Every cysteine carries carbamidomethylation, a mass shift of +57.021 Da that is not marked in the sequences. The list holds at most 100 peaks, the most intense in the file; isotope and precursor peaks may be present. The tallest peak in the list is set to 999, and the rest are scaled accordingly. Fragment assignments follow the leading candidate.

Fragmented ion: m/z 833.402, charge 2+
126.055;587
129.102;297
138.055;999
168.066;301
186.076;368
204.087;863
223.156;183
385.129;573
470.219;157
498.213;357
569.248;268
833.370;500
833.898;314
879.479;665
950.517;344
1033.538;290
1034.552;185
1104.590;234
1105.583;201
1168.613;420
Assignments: [(879.479, "y8"), (950.517, "y9 +A"), (385.129, "b3 +SCH"), (498.213, "b4 +L"), (569.248, "b5 +A"), (1104.590, "y11-CH4SO"), (470.219, "a4")]
Sequence: SCHLAM(ox)APNHAVVSR
Estimated confidence: 90%
Mods: oxidation on M6
Explained intensity: 32%
Cleavages seen: 5 of 14
Organism: Homo sapiens
Measured neutral mass: 1664.789 Da
Stretches of unproven order: S1-H3, P8-R15

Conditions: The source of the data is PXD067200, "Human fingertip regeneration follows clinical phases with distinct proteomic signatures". Taxonomy: Homo sapiens. Proteolysis was carried out with trypsin. Spectra from Q Exactive HF.